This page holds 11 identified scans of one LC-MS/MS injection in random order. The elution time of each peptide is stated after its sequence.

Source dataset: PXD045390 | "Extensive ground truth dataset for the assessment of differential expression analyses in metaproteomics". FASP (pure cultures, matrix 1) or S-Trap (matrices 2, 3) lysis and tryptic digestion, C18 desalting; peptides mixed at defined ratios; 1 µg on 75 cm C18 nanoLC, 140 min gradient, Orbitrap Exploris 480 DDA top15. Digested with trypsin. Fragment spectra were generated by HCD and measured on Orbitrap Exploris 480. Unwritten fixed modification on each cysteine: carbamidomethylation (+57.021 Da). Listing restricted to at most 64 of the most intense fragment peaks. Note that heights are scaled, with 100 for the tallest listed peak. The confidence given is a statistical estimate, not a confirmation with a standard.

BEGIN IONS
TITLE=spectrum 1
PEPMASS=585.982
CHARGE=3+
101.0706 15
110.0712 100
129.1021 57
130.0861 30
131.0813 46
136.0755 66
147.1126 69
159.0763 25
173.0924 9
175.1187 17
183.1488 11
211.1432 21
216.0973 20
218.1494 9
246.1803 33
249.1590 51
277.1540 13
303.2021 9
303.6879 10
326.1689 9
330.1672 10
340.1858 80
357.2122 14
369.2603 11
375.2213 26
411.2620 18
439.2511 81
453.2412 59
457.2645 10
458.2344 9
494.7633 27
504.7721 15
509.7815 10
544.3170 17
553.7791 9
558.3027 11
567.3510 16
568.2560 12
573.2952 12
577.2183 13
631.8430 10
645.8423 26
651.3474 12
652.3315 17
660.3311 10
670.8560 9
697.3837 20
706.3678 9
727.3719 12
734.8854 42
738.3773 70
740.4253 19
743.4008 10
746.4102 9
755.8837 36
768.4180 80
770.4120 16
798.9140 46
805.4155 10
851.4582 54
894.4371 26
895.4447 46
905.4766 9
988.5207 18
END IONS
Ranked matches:
1) RVLPCAAHLSGQYGVK: confident
Ions assigned: y1+ 147.1126 | y2+ 246.1803 | y3+ 303.2021 | y6+ 651.3474 | y7+ 738.3773 | y8+ 851.4582 | y9+ 988.5207 | y9++ 494.7633 | b3+ 369.2603 | b6+ 697.3837 | b7+ 768.4180 | b8+ 905.4766 | b8++ 453.2412 | b9++ 509.7815 | b12++ 645.8423 | b13++ 727.3719 | b14++ 755.8837 | b15++ 805.4155 | y1-H2O+ 129.1021 | y1-NH3+ 130.0861 | b6-H2O++ 340.1858 | b11-NH3++ 573.2952 | a7+ 740.4253 | internal LP-CO 183.1488 | internal LP 211.1432 | Q immonium 101.0706 | H immonium 110.0712 | Y immonium 136.0755
Elution time: 57.1 minutes

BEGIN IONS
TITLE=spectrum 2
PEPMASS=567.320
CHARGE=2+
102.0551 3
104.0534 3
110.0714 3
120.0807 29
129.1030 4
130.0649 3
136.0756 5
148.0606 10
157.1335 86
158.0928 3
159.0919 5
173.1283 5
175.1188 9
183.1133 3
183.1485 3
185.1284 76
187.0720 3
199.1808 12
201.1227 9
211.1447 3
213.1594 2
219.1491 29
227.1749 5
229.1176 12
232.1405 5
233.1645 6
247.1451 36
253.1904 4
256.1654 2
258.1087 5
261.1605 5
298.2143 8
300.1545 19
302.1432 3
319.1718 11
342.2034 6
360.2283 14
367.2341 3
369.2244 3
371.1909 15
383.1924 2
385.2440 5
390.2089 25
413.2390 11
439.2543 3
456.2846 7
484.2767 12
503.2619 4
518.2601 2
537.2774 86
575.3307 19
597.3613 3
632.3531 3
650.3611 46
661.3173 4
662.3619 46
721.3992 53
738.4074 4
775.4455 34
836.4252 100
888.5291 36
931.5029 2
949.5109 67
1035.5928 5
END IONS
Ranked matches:
1) ALLDAIFASGR: confident
Ions assigned: y1+ 175.1188 | y2+ 232.1405 | y3+ 319.1718 | y4+ 390.2089 | y5+ 537.2774 | y6+ 650.3611 | y7+ 721.3992 | y8+ 836.4252 | y9+ 949.5109 | b2+ 185.1284 | b3+ 298.2143 | b4+ 413.2390 | b5+ 484.2767 | b6+ 597.3613 | y1-NH3+ 158.0928 | y3-NH3+ 302.1432 | y6-H2O+ 632.3531 | y9-H2O+ 931.5029 | a2+ 157.1335 | a4+ 385.2440 | a5+ 456.2846 | internal DA 187.0720 | internal LL-CO 199.1808 | internal LD-CO 201.1227 | internal LL 227.1749 | internal LD 229.1176 | internal IF-CO 233.1645 | internal IF 261.1605 | internal LDA 300.1545 | internal LLD 342.2034 | F immonium 120.0807
Probable co-eluting peptide: VFLISPFVGR, 2+, precursor 567.84. Ions: b2+ 247.1451 | b3+ 360.2283 | y5+ 575.3307 | y6+ 662.3619 | y7+ 775.4455 | y8+ 888.5291 | y9+ 1035.5928
Elution time: 114.8 minutes

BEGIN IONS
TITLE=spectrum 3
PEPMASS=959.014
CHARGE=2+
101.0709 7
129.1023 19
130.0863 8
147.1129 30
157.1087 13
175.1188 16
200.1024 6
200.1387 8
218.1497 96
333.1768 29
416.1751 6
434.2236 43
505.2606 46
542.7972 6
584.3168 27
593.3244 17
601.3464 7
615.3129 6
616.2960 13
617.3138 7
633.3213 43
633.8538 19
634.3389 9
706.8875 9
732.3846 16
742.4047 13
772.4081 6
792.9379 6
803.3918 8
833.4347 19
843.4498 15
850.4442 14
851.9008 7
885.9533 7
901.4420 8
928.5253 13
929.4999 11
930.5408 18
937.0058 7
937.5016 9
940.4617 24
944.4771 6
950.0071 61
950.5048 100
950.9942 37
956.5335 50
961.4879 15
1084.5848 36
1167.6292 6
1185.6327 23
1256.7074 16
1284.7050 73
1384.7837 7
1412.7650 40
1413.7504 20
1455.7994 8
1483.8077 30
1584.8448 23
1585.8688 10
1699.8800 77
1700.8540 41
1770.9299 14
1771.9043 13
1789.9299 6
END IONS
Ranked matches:
1) RPIYAGNAIQTVQATDAK: confident
Ions assigned: y1+ 147.1129 | y2+ 218.1497 | y3+ 333.1768 | y4+ 434.2236 | y5+ 505.2606 | y6+ 633.3213 | y7+ 732.3846 | y8+ 833.4347 | y9+ 961.4879 | b5+ 601.3464 | b7+ 772.4081 | b8+ 843.4498 | b9+ 956.5335 | b10+ 1084.5848 | b10++ 542.7972 | b11+ 1185.6327 | b11++ 593.3244 | b12+ 1284.7050 | b13+ 1412.7650 | b13++ 706.8875 | b14+ 1483.8077 | b14++ 742.4047 | b15+ 1584.8448 | b15++ 792.9379 | b16+ 1699.8800 | b16++ 850.4442 | b17+ 1770.9299 | b17++ 885.9533 | y1-H2O+ 129.1023 | y1-NH3+ 130.0863 | y2-H2O+ 200.1387 | y6-H2O+ 615.3129 | y6-NH3+ 616.2960 | y9-NH3+ 944.4771 | b5-NH3+ 584.3168 | b11-H2O+ 1167.6292 | b12-H2O++ 633.8538 | b12-NH3++ 634.3389 | a12+ 1256.7074 | a14+ 1455.7994 | prec-H2O++ 950.0071 | prec-NH3++ 950.5048 | internal QA 200.1024 | internal QATD 416.1751 | Q immonium 101.0709
Elution time: 61.6 minutes

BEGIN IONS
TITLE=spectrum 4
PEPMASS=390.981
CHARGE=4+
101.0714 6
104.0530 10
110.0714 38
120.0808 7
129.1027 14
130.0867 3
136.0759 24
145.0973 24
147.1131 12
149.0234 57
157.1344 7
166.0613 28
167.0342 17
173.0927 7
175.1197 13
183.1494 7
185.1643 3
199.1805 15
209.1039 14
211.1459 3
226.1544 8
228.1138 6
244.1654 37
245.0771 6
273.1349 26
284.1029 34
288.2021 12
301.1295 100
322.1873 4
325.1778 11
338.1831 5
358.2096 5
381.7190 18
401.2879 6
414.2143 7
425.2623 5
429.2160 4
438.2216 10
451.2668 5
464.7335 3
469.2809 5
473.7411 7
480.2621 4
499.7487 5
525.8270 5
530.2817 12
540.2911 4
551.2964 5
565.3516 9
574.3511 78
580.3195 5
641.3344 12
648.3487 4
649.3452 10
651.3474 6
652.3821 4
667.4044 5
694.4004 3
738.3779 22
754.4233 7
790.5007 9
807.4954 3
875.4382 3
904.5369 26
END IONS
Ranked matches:
1) LYHPINRPVINPK: confident
Ions assigned: y1+ 147.1131 | y2+ 244.1654 | y3+ 358.2096 | y8++ 469.2809 | y9++ 525.8270 | y10++ 574.3511 | b3+ 414.2143 | y1-H2O+ 129.1027 | y1-NH3+ 130.0867 | y2-H2O+ 226.1544 | H immonium 110.0714 | Y immonium 136.0759
Probable co-eluting peptide: TADELTDHLR, 3+, precursor 390.86. Ions: b2+ 173.0927 | y1+ 175.1197 | y2+ 288.2021 | y3+ 425.2623 | y4+ 540.2911 | y5+ 641.3344 | y6+ 754.4233
Elution time: 50.7 minutes

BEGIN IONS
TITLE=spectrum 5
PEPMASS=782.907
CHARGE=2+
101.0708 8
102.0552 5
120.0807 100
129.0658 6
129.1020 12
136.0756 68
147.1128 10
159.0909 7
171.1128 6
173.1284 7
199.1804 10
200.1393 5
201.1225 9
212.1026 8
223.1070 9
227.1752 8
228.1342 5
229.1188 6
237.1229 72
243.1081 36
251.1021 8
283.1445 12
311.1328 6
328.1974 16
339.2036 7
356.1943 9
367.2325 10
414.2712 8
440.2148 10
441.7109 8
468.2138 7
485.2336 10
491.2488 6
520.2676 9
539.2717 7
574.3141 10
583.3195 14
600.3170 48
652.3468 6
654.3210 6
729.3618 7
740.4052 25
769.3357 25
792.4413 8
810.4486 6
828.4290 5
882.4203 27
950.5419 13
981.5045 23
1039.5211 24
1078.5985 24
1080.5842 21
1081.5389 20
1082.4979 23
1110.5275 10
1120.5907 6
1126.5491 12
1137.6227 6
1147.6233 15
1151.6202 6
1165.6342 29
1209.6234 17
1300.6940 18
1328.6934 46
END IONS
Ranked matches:
1) AGNLEVRPLQSYFA: confident
Ions assigned: y2+ 237.1229 | y9+ 1080.5842 | y10+ 1209.6234 | b2+ 129.0658 | b3+ 243.1081 | b4+ 356.1943 | b5+ 485.2336 | b7+ 740.4052 | b9+ 950.5419 | b10+ 1078.5985 | b11+ 1165.6342 | b11++ 583.3195 | b12+ 1328.6934 | b11-H2O+ 1147.6233 | b11-H2O++ 574.3141 | a2+ 101.0708 | a4+ 328.1974 | a12+ 1300.6940 | internal NL-CO 200.1393 | internal EV-CO 201.1225 | internal SY-CO 223.1070 | internal NL 228.1342 | internal EV 229.1188 | internal SY 251.1021 | internal PLQ 339.2036 | E immonium 102.0552 | F immonium 120.0807 | Y immonium 136.0756
Elution time: 100.4 minutes

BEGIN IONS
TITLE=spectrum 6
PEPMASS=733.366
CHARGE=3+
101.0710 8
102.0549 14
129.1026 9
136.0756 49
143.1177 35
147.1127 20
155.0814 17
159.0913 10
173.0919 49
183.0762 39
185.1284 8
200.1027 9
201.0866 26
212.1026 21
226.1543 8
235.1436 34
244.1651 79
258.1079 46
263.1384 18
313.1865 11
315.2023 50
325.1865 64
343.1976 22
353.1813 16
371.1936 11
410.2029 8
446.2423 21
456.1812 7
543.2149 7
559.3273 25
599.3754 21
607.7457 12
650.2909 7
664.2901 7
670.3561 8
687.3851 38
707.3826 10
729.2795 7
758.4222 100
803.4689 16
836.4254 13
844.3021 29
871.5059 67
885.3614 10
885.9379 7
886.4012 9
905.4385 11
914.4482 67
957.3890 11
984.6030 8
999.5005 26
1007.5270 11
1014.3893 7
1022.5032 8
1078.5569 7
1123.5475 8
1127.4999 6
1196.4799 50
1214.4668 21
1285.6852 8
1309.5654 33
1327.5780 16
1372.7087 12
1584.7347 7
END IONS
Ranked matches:
1) EAGIGSSSHSADDILAQLMAPK: confident
Ions assigned: y1+ 147.1127 | y2+ 244.1651 | y3+ 315.2023 | y4+ 446.2423 | y5+ 559.3273 | y6+ 687.3851 | y7+ 758.4222 | y8+ 871.5059 | y12+ 1285.6852 | y13+ 1372.7087 | y17++ 885.9379 | y18++ 914.4482 | y20++ 999.5005 | b2+ 201.0866 | b3+ 258.1079 | b4+ 371.1936 | b13++ 607.7457 | b14+ 1327.5780 | b14++ 664.2901 | y1-H2O+ 129.1026 | y2-H2O+ 226.1543 | y6-NH3+ 670.3561 | y18-H2O++ 905.4385 | b2-H2O+ 183.0762 | b4-H2O+ 353.1813 | b5-H2O+ 410.2029 | b13-H2O+ 1196.4799 | b14-H2O+ 1309.5654 | a1+ 102.0549 | a2+ 173.0919 | a4+ 343.1976 | internal LA 185.1284 | internal AQ 200.1027 | internal LAQ 313.1865 | Q immonium 101.0710
Probable co-eluting peptide: YVEGGSYEYAAGM[Oxidation]GFPELIK, 3+, precursor 733.01. Ions: b2+ 263.1384 | y5+ 599.3754 | y7+ 803.4689 | b8+ 885.3614 | y9+ 1007.5270 | y10+ 1078.5569
Elution time: 110.8 minutes

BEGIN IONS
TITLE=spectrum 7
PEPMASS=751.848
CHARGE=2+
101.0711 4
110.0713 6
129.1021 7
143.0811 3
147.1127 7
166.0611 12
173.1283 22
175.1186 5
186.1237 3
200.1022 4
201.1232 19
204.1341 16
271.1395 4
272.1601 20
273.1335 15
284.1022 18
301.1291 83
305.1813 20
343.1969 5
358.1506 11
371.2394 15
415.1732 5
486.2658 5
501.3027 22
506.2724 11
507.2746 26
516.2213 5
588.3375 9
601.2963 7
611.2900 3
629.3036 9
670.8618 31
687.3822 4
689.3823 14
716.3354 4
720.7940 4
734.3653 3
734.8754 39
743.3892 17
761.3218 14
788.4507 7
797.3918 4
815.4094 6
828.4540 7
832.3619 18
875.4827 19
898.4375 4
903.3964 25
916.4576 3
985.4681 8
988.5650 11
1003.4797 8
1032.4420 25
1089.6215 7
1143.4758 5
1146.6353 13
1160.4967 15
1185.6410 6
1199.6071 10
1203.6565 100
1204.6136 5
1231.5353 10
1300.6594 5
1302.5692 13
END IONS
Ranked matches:
1) SIAAQEAACDDPVR: confident
Ions assigned: y1+ 175.1186 | y3+ 371.2394 | y4+ 486.2658 | y5+ 601.2963 | y6+ 761.3218 | y7+ 832.3619 | y8+ 903.3964 | y9+ 1032.4420 | y10+ 1160.4967 | y11+ 1231.5353 | y12+ 1302.5692 | b2+ 201.1232 | b3+ 272.1601 | b4+ 343.1969 | y10-NH3+ 1143.4758 | a2+ 173.1283 | internal AAQ 271.1395 | Q immonium 101.0711
Probable co-eluting peptide: YHGGTLSVTSPVTGK, 2+, precursor 752.39. Ions: y1+ 147.1127 | y2+ 204.1341 | b2+ 301.1291 | y3+ 305.1813 | b3+ 358.1506 | b4+ 415.1732 | y5+ 501.3027 | b5+ 516.2213 | y6+ 588.3375 | b6+ 629.3036 | y7+ 689.3823 | b7+ 716.3354 | y8+ 788.4507 | y9+ 875.4827 | y10+ 988.5650 | b10+ 1003.4797 | y12+ 1146.6353 | b12+ 1199.6071 | y13+ 1203.6565 | b13+ 1300.6594
Elution time: 55.0 minutes

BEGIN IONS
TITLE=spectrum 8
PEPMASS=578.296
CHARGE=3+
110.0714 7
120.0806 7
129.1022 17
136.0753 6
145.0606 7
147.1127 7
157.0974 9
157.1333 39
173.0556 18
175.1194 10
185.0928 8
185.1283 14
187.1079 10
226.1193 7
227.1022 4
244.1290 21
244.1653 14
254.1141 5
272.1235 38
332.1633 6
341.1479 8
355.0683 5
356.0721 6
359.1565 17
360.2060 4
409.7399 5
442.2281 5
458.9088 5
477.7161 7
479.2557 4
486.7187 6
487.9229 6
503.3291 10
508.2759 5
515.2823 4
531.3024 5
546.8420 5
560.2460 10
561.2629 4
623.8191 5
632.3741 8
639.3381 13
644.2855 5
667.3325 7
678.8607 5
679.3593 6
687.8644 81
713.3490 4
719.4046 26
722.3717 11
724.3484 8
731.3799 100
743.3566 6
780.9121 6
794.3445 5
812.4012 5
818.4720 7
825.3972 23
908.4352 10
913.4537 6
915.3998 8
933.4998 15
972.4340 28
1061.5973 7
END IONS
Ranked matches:
1) DGVSPSEKDVSESLRK: confident
Ions assigned: y1+ 147.1127 | y4+ 503.3291 | y5+ 632.3741 | y6+ 719.4046 | y6++ 360.2060 | y7+ 818.4720 | y7++ 409.7399 | y8+ 933.4998 | y9+ 1061.5973 | y9++ 531.3024 | y11++ 639.3381 | y12++ 687.8644 | y13++ 731.3799 | y13+++ 487.9229 | y14++ 780.9121 | b2+ 173.0556 | b3+ 272.1235 | b4+ 359.1565 | b9+ 915.3998 | y1-H2O+ 129.1022 | y12-H2O++ 678.8607 | y13-H2O++ 722.3717 | b3-H2O+ 254.1141 | b4-H2O+ 341.1479 | a2+ 145.0606 | a3+ 244.1290 | internal GV 157.0974 | internal SP 185.0928 | internal VS 187.1079 | internal PSEK 442.2281 | y12-H2O++ iso1 679.3593
Probable co-eluting peptide: AIM[Oxidation]TTDTYPK, 2+, precursor 578.78. Ions: b2+ 185.1283 | y2+ 244.1653 | b3+ 332.1633 | y4+ 508.2759 | y6+ 724.3484 | y7+ 825.3972 | y8+ 972.4340
Elution time: 47.3 minutes

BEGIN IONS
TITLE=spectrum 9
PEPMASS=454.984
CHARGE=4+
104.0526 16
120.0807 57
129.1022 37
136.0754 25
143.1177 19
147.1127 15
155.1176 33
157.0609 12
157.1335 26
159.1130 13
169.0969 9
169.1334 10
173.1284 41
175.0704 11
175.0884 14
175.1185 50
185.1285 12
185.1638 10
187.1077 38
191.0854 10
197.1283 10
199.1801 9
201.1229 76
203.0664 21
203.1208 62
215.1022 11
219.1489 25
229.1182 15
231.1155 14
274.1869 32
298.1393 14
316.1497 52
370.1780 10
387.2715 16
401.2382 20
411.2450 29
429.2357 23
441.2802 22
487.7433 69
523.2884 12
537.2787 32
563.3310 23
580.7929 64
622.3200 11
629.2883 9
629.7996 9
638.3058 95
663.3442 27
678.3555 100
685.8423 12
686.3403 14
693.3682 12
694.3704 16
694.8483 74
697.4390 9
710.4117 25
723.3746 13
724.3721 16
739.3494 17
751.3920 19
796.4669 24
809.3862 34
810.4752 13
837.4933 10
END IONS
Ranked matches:
1) ISDILDSVYERDHVR: confident
Ions assigned: y1+ 175.1185 | y2+ 274.1869 | y3+ 411.2450 | y7++ 487.7433 | y8++ 537.2787 | y9++ 580.7929 | y10++ 638.3058 | y11++ 694.8483 | y12++ 751.3920 | b2+ 201.1229 | b3+ 316.1497 | b4+ 429.2357 | y11-H2O++ 685.8423 | y11-NH3++ 686.3403 | b3-H2O+ 298.1393 | a2+ 173.1284 | a4+ 401.2382 | internal SV-CO 159.1130 | internal SV-H2O 169.0969 | internal SD-CO 175.0704 | internal SV 187.1077 | internal SD 203.0664 | internal DI 229.1182 | Y immonium 136.0754
Elution time: 74.0 minutes

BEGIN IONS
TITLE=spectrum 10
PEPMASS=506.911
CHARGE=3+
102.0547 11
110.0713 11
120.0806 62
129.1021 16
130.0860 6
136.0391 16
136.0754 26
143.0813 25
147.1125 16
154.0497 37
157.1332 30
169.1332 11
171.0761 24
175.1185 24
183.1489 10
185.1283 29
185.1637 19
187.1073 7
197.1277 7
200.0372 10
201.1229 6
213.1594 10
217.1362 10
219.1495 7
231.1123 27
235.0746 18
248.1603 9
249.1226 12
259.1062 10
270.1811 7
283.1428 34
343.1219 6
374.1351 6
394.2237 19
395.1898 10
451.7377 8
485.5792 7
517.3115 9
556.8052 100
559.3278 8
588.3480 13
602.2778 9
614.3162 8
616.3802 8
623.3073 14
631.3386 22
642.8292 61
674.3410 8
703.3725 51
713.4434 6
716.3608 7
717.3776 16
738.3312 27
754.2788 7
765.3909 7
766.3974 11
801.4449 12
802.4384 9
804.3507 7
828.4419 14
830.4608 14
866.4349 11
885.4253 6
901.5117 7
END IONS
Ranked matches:
1) SM[Oxidation]GDPIDLDEVRR: confident
Ions assigned: y1+ 175.1185 | y4+ 559.3278 | y6++ 394.2237 | y7++ 451.7377 | y9++ 556.8052 | y10++ 614.3162 | y11++ 642.8292 | b2+ 235.0746 | b2-CH4SO+ 171.0761 | b4-CH4SO+ 343.1219 | prec-CH4SO+++ 485.5792 | E immonium 102.0547
Probable co-eluting peptide: FYDATGALR, 2+, precursor 507.26. Ions: y5+ 517.3115 | y6+ 588.3480 | y7+ 703.3725 | y8+ 866.4349
Elution time: 65.8 minutes

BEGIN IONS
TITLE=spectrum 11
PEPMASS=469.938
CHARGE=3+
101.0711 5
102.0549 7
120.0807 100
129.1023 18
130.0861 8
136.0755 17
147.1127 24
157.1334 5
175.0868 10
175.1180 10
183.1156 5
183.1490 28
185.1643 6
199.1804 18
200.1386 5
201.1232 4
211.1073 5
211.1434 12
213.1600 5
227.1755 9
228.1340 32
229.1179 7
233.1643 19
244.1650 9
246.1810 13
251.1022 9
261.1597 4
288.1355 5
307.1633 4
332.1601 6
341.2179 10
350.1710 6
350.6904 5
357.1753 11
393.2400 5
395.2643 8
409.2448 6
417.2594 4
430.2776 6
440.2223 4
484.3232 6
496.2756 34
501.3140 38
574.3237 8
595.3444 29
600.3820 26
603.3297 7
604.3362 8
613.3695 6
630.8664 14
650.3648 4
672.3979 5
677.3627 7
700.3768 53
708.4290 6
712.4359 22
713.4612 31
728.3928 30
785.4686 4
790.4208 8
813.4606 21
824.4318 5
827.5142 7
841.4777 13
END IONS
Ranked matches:
1) FLRPGEIVSYVK: confident
Ions assigned: y1+ 147.1127 | y2+ 246.1810 | y3+ 409.2448 | y4+ 496.2756 | y5+ 595.3444 | y6+ 708.4290 | y10++ 574.3237 | y11++ 630.8664 | b2+ 261.1597 | b3+ 417.2594 | b6+ 700.3768 | b6++ 350.6904 | b7+ 813.4606 | y1-H2O+ 129.1023 | y1-NH3+ 130.0861 | a2+ 233.1643 | a7+ 785.4686 | internal IV-CO 185.1643 | internal IV 213.1600 | internal SY 251.1022 | internal VSY-H2O 332.1601 | internal VSY 350.1710 | internal RPGE 440.2223 | E immonium 102.0549 | F immonium 120.0807 | Y immonium 136.0755
Probable co-eluting peptide: LNLVAAAIR, 2+, precursor 470.80. Ions: y1+ 175.1180 | b2+ 228.1340 | b3+ 341.2179 | y4+ 430.2776 | y5+ 501.3140 | y6+ 600.3820 | y7+ 713.4612 | y8+ 827.5142
Elution time: 82.2 minutes